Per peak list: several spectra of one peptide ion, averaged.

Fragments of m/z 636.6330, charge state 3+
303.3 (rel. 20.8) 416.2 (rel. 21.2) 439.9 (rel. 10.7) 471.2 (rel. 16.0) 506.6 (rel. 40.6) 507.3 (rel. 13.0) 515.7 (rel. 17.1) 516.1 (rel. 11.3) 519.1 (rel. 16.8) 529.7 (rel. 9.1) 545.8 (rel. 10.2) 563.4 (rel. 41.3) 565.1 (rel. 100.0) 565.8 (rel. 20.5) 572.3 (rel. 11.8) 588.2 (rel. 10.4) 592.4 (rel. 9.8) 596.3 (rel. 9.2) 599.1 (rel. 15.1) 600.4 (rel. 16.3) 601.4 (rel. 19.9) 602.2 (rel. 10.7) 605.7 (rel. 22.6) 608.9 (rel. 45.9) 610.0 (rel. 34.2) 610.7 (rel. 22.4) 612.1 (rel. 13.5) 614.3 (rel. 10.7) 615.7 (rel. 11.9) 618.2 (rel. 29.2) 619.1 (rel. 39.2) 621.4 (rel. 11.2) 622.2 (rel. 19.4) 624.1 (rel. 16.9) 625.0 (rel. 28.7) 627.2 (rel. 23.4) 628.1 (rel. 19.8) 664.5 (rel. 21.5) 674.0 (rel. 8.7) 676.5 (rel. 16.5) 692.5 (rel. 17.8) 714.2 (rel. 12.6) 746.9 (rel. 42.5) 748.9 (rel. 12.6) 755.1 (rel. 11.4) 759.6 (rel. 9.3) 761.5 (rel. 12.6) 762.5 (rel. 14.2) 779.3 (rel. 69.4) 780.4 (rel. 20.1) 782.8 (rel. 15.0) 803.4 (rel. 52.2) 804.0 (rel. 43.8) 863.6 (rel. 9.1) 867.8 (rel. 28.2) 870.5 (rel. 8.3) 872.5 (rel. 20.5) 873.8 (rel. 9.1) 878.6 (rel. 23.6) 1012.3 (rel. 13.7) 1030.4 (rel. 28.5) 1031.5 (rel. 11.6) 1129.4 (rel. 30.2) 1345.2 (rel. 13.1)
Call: FM[+15.9949]GDEYLSAVSEFIQR
Probability correct: 99%
Elemental formula: C85H126N20O28S; Share of listed intensity explained: 49%; Backbone bonds with an ion: 9 of 15; From protein: TBC domain-containing protein C215.01 (SPBC215.01, O43048); Location: 650-665; Taxon: Schizosaccharomyces pombe
Peaks accounted for: 303.3: y2, 416.2: y3, 439.9: y7++, 506.6: b9-H2O++, 515.7: b9++, 519.1: y9++, 563.4: y4, 565.1: b10++, 596.3: b5, 608.9: b11++, 664.5: b12-H2O++, 692.5: y5, 746.9: b13++, 761.5: y6-H2O, 762.5: y6-NH3, 779.3: y6 or y13++, 803.4: b14++, 867.8: b15++, 878.6: y7, 1030.4: b9, 1031.5: b9 isotope, 1129.4: b10

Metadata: The sample under study is from Schizosaccharomyces pombe. MS/MS fragmentation: CID. Fragment m/z values are accurate only to about 0.5.